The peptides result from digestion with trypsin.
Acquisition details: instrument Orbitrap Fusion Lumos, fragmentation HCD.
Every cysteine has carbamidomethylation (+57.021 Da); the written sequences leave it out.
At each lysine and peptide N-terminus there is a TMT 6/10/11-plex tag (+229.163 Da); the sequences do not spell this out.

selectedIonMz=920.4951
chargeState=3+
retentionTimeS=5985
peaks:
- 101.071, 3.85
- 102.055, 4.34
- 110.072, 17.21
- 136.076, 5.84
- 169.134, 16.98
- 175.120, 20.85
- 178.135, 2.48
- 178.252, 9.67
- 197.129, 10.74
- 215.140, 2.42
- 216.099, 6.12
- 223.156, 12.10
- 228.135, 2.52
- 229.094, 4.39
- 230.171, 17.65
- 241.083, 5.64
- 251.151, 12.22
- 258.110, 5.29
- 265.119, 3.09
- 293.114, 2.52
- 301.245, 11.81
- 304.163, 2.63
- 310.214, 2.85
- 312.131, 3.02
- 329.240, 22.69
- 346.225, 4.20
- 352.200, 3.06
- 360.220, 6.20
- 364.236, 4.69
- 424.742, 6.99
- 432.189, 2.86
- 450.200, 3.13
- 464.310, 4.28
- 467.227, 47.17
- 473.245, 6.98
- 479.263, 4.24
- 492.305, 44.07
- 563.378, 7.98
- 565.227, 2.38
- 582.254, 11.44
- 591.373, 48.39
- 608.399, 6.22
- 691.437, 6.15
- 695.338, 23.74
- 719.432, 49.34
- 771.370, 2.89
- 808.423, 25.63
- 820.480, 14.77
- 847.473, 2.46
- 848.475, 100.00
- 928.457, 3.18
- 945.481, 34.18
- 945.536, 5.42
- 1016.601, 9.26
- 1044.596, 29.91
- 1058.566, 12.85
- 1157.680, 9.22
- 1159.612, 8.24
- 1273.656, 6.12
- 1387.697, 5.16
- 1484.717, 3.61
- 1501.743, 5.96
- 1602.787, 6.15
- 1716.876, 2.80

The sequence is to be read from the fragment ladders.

At charge 3+, a precursor m/z of 920.4951 gives a neutral mass of 2758.463 Da.

y series | from C-terminus | start H2O + H+ (19.018):
y1 175.120: +156.102 = R
y2 304.163: +129.043 = E
y3 467.227: +163.064 = Y
y4 582.254: +115.027 = D
y5 695.338: +113.084 = L/I
y6 808.423: +113.085 = L/I
y7 945.481: +137.058 = H
y8 1058.566: +113.085 = L/I
y9 1159.612: +101.046 = T
y10 1273.656: +114.044 = N
y11 1387.697: +114.041 = N
y12 1501.743: +114.046 = N
y13 1602.787: +101.044 = T
MH+ minus the last y ion: 1156.68 = a gap, not read here

Here is the b series, read from the N-terminus and starting from a proton (1.007):
b1 329.240: +328.233 = V with the terminal +229.16
b2 492.305: +163.065 = Y
b3 591.373: +99.068 = V
b4 719.432: +128.059 = Q
b5 848.475: +129.043 = E
b6 945.536: +97.061 = P
b7 1044.596: +99.060 = V
b8 1157.680: +113.084 = L/I

We match the spectrum to VYVQEPVLTNNNTIHILDYER, calculated mass 2758.449 Da. The ladders do not distinguish L from I.

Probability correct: 99%
Annotated peaks: 101.07 [imm Q]; 102.06 [imm E]; 110.07 [imm H]; 136.08 [imm Y]; 169.13 [int. PV-CO]; 175.12 [y1+]; 197.13 [int. PV]; 215.14 [int. LT]; 216.10 [int. TN]; 223.16 [int. IH-CO]; 228.14 [int. VQ]; 229.09 [int. NN]; 230.17 [whole tag]; 251.15 [int. IH]; 258.11 [int. QE]; 265.12 [int. YE-CO]; 293.11 [int. YE]; 301.25 [a1+]; 304.16 [y2+]; 310.21 [int. PVL]; 329.24 [b1+]; 352.20 [int. TIH]; 364.24 [int. IHI]; 450.20 [y3-NH3+]; 464.31 [a2+]; 467.23 [y3+]; 473.25 [y7++]; 479.26 [int. HILD]; 492.31 [b2+]; 563.38 [a3+]; 565.23 [y4-NH3+]; 582.25 [y4+]; 591.37 [b3+]; 691.44 [a4+]; 695.34 [y5+]; 719.43 [b4+]; 808.42 [y6+]; 820.48 [a5+]; 848.48 [b5+]; 928.46 [y7-NH3+]; 945.48 [y7+]; 945.54 [b6+]; 1016.60 [a7+]; 1044.60 [b7+]; 1058.57 [y8+]; 1157.68 [b8+]; 1159.61 [y9+]; 1273.66 [y10+]; 1387.70 [y11+]; 1484.72 [y12-NH3+]; 1501.74 [y12+]; 1602.79 [y13+]